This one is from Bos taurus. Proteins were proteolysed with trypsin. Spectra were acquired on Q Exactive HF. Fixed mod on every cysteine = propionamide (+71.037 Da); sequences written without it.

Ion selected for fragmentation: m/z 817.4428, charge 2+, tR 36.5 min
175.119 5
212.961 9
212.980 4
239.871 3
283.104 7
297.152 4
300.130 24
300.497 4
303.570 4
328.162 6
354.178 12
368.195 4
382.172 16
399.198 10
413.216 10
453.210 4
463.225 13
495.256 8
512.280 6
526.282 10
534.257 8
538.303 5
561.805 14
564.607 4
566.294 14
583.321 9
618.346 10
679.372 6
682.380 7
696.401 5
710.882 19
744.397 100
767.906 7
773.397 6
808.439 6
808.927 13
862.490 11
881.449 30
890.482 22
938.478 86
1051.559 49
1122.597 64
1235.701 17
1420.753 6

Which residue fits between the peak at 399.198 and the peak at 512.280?
The residue mass of leucine or isoleucine (L/I) is 113.084, which matches the gap of 113.082.

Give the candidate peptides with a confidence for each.
VNGGAIALGHPLAGSGSR
Confidence: high
Alternative assignments: none close

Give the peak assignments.
175.119 [y1] | 463.225 [y5] | 534.257 [y6] | 744.397 [y8] | 881.449 [y9] | 938.478 [y10] | 1051.559 [y11] | 526.282 [y11^2] | 1122.597 [y12] | 561.805 [y12^2] | 1235.701 [y13] | 618.346 [y13^2] | 682.380 [y15^2] | 1420.753 [y16] | 710.882 [y16^2] | 767.906 [y17^2] | 328.162 [b4] | 399.198 [b5] | 512.280 [b6] | 583.321 [b7] | 696.401 [b8] | 890.482 [b10] | 382.172 [b5-NH3] | 495.256 [b6-NH3] | 566.294 [b7-NH3] | 679.372 [b8-NH3] | 862.490 [a10] | 808.439 [p-H2O^2] | 808.927 [p-NH3^2] | 300.130 [int(NGGA)]

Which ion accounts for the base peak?
What appears at m/z 744.397 is y8, namely the last 8 residues (PLAGSGSR), charge 1+.